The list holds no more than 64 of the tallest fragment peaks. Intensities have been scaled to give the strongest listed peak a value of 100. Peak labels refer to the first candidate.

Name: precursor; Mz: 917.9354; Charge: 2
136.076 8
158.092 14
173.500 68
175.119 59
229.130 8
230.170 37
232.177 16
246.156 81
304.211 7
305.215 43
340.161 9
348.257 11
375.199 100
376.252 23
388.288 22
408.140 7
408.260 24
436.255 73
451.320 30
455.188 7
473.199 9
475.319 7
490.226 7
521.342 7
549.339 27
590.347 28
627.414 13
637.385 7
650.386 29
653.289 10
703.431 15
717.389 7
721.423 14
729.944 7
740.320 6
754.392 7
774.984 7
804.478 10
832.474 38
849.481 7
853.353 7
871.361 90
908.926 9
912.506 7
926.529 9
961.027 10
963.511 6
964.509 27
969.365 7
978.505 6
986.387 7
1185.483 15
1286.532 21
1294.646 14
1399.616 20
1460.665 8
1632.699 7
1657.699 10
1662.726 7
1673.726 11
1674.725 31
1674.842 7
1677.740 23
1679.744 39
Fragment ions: 175.119 = y1, 246.156 = y2, 375.199 = y3, 490.226 = y4, 653.289 = y5, 740.320 = y6, 871.361 = y7, 986.387 = y8, 1185.483 = y10, 1286.532 = y11, 1399.616 = y12, 436.255 = b1, 549.339 = b2, 650.386 = b3, 721.423 = b4, 849.481 = b5, 964.509 = b6, 1460.665 = b10, 158.092 = y1-NH3, 229.130 = y2-NH3, 473.199 = y4-NH3, 853.353 = y7-H2O, 969.365 = y8-NH3, 408.260 = a1, 521.342 = a2, 908.926 = p-H2O^2, 408.140 = internal YDE, 136.076 = imm(Y), 305.215 = cleaved tag
Interpretation: [+304.2071]-MLTAQDMSYDEAR [very high, 99%]
Matched intensity: 57%
Bonds covered: 12 of 12
Protein: Spectrin beta chain (Sptbn1, A6JQC5)
Position in protein: 1295-1307
Species: Rattus norvegicus

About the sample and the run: Sample source (organism): Rattus norvegicus. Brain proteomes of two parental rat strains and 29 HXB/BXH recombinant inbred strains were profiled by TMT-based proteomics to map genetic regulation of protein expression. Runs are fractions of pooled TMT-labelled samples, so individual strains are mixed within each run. Sample conditions: material: whole brain. For digestion, trypsin was used. Mass spectrometer: Orbitrap Fusion. Fragmentation method: HCD.